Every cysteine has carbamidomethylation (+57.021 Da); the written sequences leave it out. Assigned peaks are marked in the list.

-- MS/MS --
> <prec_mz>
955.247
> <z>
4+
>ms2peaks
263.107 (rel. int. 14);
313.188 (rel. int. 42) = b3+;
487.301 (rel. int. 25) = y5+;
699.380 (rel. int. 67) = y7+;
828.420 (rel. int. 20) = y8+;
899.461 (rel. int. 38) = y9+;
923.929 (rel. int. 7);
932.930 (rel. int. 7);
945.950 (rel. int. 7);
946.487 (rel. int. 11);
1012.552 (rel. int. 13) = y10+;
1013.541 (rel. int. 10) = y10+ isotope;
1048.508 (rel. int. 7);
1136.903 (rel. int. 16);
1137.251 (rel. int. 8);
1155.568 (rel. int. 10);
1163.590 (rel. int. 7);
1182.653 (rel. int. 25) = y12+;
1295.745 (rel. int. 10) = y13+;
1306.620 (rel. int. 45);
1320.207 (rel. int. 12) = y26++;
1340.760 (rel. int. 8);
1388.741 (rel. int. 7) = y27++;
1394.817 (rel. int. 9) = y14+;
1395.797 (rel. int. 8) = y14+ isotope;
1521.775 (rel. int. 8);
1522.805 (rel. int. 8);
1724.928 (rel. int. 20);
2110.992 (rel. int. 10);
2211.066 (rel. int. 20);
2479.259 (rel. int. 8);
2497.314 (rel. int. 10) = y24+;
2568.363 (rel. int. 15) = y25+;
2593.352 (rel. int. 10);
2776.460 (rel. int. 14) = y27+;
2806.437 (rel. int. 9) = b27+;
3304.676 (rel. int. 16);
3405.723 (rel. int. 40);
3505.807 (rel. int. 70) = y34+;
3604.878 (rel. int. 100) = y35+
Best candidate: NVVVTSQNEAHAASNDQIGTHHLVLGLLAEPDGLAAR
Reliability: very likely
Modifications: none
Intensity explained: 64%
Bonds covered: 14 of 36
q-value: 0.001
Organism: Streptomyces rimosus
Observed mass: 3816.959 Da

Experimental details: Species sampled: Streptomyces rimosus subsp. rimosus. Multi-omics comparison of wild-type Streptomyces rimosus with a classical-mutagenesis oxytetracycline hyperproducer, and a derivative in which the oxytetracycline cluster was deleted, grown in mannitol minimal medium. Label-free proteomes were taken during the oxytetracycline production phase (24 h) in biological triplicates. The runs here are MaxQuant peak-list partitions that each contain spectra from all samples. Enzymatic digestion was performed using trypsin. The mass spectrometer was Q Exactive HF. Multiply charged fragments may be listed at their singly charged m/z, since the data were charge-deconvoluted.